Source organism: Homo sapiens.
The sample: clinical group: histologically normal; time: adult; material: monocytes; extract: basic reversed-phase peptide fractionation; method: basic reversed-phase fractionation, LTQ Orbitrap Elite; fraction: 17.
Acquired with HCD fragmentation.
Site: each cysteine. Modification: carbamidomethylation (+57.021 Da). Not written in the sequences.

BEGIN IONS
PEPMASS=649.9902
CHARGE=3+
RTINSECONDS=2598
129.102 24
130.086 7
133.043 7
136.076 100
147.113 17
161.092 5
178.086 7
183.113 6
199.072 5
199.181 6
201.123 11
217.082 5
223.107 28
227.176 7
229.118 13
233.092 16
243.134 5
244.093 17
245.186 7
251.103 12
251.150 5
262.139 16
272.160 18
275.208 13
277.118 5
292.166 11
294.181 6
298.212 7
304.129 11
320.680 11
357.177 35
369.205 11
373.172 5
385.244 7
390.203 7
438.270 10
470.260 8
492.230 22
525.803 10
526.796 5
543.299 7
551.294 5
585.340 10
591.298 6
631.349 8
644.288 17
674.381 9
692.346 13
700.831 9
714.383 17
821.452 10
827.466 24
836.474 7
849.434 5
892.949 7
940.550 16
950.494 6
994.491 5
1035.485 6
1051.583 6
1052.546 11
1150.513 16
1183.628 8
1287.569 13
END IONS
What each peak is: y1 = 147.113; y2 = 262.139; y4 = 492.230; y5 = 591.298; y6 = 692.346; y9 = 1035.485; y10 = 1150.513; y11 = 1287.569; y11^2+ = 644.288; y12^2+ = 700.831; y15^2+ = 849.434; y16^2+ = 892.949; b2 = 251.103; y1-H2O = 129.102; y1-NH3 = 130.086; y3-H2O = 373.172; b2-H2O = 233.092; b3-H2O = 304.129; a2 = 223.107; internal VT-H2O = 183.113; internal LI-CO = 199.181; internal VT = 201.123; internal LI = 227.176; internal LH = 251.150; internal SAL = 272.160; internal ALI = 298.212; internal SALI = 385.244; Imm-Y = 136.076
Interpretation: YSALILHDDEVTVTEDK - 99%
Mods: none; Formula: C85H134N20O32; Error: +0.8 ppm; Intensity explained: 54%; Backbone bonds with an ion: 11 of 16; Source protein: Large ribosomal subunit protein P1 (RPLP1, P05386); Position in protein: 11-27; Neutral mass: 1946.949 Da; Order not shown by the fragments: A3-I5, D9-V11, T14-E15
Likely also present: LDQLIEFYKK, charge 2, m/z 648.86; its peaks: b2 = 229.118; y2 = 275.208; b3 = 357.177; y3 = 438.270; b4 = 470.260; y4 = 585.340; y5 = 714.383; y6 = 827.466; y7 = 940.550; y9 = 1183.628